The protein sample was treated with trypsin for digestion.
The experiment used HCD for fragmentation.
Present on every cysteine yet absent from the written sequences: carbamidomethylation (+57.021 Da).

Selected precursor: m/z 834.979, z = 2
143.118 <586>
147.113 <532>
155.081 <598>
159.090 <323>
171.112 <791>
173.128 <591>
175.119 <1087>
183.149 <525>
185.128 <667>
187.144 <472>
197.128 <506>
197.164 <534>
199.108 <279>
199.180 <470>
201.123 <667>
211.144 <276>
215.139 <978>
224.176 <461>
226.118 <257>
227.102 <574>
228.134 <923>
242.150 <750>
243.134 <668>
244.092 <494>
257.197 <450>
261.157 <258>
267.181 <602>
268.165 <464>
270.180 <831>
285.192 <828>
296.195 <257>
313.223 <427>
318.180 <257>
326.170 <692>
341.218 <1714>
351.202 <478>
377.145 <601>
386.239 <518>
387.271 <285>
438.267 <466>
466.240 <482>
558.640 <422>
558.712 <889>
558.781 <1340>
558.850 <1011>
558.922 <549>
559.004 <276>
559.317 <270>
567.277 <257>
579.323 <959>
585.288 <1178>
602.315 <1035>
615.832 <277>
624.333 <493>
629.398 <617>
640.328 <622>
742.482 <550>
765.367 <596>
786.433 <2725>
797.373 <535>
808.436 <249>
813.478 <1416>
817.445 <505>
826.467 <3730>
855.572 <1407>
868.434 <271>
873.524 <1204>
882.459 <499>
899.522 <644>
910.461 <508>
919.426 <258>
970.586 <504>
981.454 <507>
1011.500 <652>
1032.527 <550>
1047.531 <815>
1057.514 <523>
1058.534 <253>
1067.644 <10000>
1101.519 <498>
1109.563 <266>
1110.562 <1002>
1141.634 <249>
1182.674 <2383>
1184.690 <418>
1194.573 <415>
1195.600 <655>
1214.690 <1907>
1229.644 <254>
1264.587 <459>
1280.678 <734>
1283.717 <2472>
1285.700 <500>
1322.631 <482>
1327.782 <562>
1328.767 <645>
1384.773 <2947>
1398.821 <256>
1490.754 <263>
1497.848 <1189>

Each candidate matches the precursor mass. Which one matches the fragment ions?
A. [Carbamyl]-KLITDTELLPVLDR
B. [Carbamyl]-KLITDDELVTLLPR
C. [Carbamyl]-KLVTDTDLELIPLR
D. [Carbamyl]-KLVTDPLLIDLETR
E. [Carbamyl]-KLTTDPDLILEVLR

Select E ([Carbamyl]-KLTTDPDLILEVLR).

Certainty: firm
Fragment matches: 1067.644 -> y9; 826.467 -> prec-NH3²⁺; 1384.773 -> y12; 1283.717 -> y11; 1182.674 -> y10; 855.572 -> y7; 1497.848 -> y13; 585.288 -> b5-NH3; 175.119 -> y1; 602.315 -> b5; 215.139 -> LT internal; 285.192 -> b2; 326.170 -> PDL internal; 243.134 -> LE internal; 629.398 -> y5; 267.181 -> b2-H2O; 742.482 -> y6; 797.373 -> b7-NH3; 386.239 -> b3; 910.461 -> b8-NH3; 197.128 -> LT-H2O internal; 970.586 -> y8; 187.144 -> LT-CO internal; 268.165 -> b2-NH3; 257.197 -> a2; 387.271 -> y3